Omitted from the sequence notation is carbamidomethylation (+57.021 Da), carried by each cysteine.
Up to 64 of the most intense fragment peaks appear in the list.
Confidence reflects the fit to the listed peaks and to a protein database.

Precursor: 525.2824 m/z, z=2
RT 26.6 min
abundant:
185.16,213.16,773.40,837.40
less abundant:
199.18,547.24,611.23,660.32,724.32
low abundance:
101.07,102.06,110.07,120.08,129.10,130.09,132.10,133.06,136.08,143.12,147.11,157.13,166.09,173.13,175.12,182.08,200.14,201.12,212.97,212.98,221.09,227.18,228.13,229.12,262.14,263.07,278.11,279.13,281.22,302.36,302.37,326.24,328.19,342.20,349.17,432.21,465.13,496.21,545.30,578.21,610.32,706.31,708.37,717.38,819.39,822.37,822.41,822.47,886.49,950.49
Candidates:
* VLLLDM[Oxidation]SDK, 99%
Chemical formula: C45H80N10O16S
Theoretical neutral mass: 1048.5474 Da
Mass error: +2.7 ppm
Share of listed intensity explained: 82%
Bond coverage: 8 of 8
Measured neutral mass: 1048.550 Da
Assignments: y1 (147.11), y2 (262.14), y3 (349.17), y4 (496.21), y5 (611.23), y6 (724.32), y7 (837.40), y8 (950.49), b2 (213.16), b3 (326.24), y1-18 (129.10), y1-17 (130.09), y4-64 (432.21), y5-64 (547.24), y6-64 (660.32), y6-18 (706.31), y7-64 (773.40), y7-18 (819.39), y8-64 (886.49), a2 (185.16), int LL-28 (199.18), int LD-28 (201.12), int LL (227.18), int LD (229.12), int DM[Oxidation] (263.07), int LLD (342.20), int DM[Oxidation]SD (465.13)

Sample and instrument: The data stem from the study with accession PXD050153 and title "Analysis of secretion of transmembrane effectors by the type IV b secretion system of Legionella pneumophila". Taxonomy: Legionella pneumophila. The protein sample was treated with trypsin for digestion. MS/MS on Q Exactive, fragmentation by HCD.